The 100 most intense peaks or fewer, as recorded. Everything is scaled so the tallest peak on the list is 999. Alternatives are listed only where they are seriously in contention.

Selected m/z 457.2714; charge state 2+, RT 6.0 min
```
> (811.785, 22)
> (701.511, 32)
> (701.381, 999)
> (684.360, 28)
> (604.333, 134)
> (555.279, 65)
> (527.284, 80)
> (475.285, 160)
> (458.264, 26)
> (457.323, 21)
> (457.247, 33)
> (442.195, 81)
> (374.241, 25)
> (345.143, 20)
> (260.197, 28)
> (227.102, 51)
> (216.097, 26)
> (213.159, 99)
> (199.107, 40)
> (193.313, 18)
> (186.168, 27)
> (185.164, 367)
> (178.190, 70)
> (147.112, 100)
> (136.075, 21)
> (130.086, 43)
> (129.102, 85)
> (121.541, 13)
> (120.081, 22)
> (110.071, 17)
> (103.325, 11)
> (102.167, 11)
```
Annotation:
- y1-H2O, 129.102
- y1-NH3, 130.086
- y1, 147.112
- a2, 185.164
- a2 iso1, 186.168
- int PE-CO, 199.107
- b2, 213.159
- int TN, 216.097
- int PE, 227.102
- y2, 260.197
- int ETN, 345.143
- y3, 374.241
- int PETN, 442.195
- y4, 475.285
- int PETNL, 555.279
- y5, 604.333
- y6-NH3, 684.360
- y6, 701.381
Best hit: IVPETNLK, 0.99
Molecular formula: C41H72N10O13; Monoisotopic mass: 912.5280 Da; Precursor mass error: +0.2 ppm; Explained intensity: 86%; Cleavages seen: 6 of 7; Residues whose order the peaks leave open: I1-V2

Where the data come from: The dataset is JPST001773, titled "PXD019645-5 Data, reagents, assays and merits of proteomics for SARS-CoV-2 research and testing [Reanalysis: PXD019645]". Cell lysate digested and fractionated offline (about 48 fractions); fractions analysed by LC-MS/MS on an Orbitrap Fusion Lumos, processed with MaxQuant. The peptides come from proteins digested with trypsin. The instrument used was Orbitrap Fusion Lumos.